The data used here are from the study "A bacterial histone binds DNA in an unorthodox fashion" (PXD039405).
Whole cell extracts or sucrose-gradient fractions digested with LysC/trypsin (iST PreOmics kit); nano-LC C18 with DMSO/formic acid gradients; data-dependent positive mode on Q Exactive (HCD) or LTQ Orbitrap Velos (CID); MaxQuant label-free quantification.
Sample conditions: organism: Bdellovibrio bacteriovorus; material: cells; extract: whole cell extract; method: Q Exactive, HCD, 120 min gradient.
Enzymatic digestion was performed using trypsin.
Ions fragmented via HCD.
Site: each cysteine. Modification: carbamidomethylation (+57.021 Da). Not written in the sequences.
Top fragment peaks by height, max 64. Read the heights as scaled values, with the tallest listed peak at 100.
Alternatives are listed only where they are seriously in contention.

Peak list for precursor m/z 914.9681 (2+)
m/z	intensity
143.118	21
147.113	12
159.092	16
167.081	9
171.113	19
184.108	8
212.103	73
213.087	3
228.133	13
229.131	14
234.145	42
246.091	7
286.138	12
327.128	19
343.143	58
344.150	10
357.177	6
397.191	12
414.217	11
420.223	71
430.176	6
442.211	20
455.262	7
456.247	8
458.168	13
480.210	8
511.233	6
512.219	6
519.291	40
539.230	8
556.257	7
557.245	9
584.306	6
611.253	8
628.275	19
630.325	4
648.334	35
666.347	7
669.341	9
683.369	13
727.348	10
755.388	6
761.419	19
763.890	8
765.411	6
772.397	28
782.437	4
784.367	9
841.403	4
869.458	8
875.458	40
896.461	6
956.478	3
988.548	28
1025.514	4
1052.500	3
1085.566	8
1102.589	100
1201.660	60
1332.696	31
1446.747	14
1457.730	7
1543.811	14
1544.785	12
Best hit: GLDPNMVNLNIEVWSK - 0.99
Mods: none; Formula: C81H129N21O25S; Calculated monoisotopic mass: 1827.9189 Da; Matched intensity: 83%; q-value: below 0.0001; Protein: Outer membrane protein (B9G79_05480, A0A1Z3ND74); Neutral mass: 1827.922 Da; Residues the ladder does not order: G1-L2
Assigned peaks:
143.118 a2
147.113 y1
159.092 immonium W
171.113 b2
184.108 int. PN-CO
212.103 int. PN
213.087 int. DP
228.133 int. NL
234.145 y2
246.091 int. NM
286.138 b3
327.128 int. DPN
343.143 int. PNM
357.177 int. NIE
420.223 y3
442.211 int. PNMV
455.262 int. NLNI
456.247 int. NIEV
458.168 int. DPNM
480.210 b5-NH3
519.291 y4
556.257 int. PNMVN
611.253 b6-NH3
628.275 b6
630.325 y5-H2O
648.334 y5
669.341 int. PNMVNL
727.348 b7
761.419 y6
763.890 y13-NH3(2+)
772.397 y13(2+)
875.458 y7
988.548 y8
1085.566 y9-NH3
1102.589 y9
1201.660 y10
1332.696 y11
1446.747 y12
1543.811 y13